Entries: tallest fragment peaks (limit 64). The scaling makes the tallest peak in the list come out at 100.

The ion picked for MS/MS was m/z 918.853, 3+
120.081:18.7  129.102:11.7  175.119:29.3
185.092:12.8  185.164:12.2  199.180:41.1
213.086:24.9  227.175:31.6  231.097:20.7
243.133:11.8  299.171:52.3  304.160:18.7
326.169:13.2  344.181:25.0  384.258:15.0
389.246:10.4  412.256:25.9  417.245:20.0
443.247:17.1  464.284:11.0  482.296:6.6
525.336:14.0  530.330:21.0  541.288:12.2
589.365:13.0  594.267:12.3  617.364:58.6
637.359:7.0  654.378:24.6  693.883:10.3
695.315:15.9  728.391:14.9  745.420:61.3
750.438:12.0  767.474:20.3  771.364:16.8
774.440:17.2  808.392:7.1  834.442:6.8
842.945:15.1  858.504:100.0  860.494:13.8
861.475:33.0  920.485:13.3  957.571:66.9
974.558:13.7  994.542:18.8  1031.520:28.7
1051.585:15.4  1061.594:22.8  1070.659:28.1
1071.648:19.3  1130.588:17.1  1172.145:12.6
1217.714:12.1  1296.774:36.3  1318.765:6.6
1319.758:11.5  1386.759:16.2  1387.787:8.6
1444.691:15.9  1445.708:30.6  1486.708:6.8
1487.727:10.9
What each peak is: [(175.12, "y1"), (304.16, "y2"), (417.25, "y3"), (530.33, "y4"), (617.36, "y5"), (745.42, "y6"), (858.50, "y7"), (957.57, "y8"), (1070.66, "y9"), (1217.71, "y10"), (1318.77, "y11"), (994.54, "y16^2"), (1172.15, "y19^2"), (299.17, "b3"), (412.26, "b4"), (525.34, "b5"), (654.38, "b6"), (767.47, "b7"), (842.95, "b14^2"), (728.39, "y6-NH3"), (637.36, "b6-NH3"), (750.44, "b7-NH3"), (834.44, "b14-NH3^2"), (384.26, "a4"), (199.18, "internal IL-CO"), (213.09, "internal ET-H2O"), (227.18, "internal IL"), (231.10, "internal ET"), (243.13, "internal LE"), (443.25, "internal SLLE"), (771.36, "internal PWKEET"), (120.08, "Imm-F")]
Proposed sequence: LGQILELPWKEETFLVLQSLLER 0.99
PTMs: none; Molecular formula: C129H208N30O36; Calculated monoisotopic mass: 2753.5368 Da; Intensity explained: 63%; Bonds covered: 16 of 22; Protein's organism: Homo sapiens; Order not fixed by the main ion series: L1-Q3, P8-E12

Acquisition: Sample species: Homo sapiens. Which fragmentation method? HCD.